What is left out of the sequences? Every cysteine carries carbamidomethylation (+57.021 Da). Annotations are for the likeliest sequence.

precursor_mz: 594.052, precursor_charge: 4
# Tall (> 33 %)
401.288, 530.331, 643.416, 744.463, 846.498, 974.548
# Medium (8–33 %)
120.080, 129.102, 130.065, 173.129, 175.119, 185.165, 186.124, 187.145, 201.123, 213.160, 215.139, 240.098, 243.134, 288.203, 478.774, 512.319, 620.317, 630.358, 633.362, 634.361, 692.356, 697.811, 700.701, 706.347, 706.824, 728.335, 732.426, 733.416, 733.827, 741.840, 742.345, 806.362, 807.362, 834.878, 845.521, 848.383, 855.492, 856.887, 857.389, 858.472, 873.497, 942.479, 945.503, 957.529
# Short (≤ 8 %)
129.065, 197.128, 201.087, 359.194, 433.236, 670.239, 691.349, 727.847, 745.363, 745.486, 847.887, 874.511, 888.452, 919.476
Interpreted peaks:
175.119: y1
187.145: int TL-CO
197.128: int TL-H2O
201.087: int AE
215.139: int TL
240.098: b2-NH3
243.134: int LE
288.203: y2
401.288: y3
512.319: y4-H2O
530.331: y4
643.416: y5
670.239: b7-H2O
741.840: b14-H2O++
742.345: b14-H2O++ isotope
744.463: y6
806.362: b15-H2O++
855.492: y7-H2O
856.887: b16-H2O++
857.389: b16-H2O++ isotope
Candidates:
1) QQGGDSDKRPWSSAETLELLR	0.90
Modified residues: none; Chemical formula: C100H161N31O36; Explained intensity: 44%; Backbone bonds with an ion: 6 of 20; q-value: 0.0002; Protein match: AP2 domain transcription factor AP2XI-2 (AP2XI2, A0A125YJB8); Taxon: Toxoplasma gondii; Order taken from the database: Q1-E15

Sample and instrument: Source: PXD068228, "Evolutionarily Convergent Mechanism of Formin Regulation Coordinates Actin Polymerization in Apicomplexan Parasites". Origin (species): Toxoplasma gondii ME49. Recorded for this sample: strain: ME49; extract: in-gel tryptic digest. Enzymatic digestion was performed using trypsin. Spectra from Orbitrap Eclipse.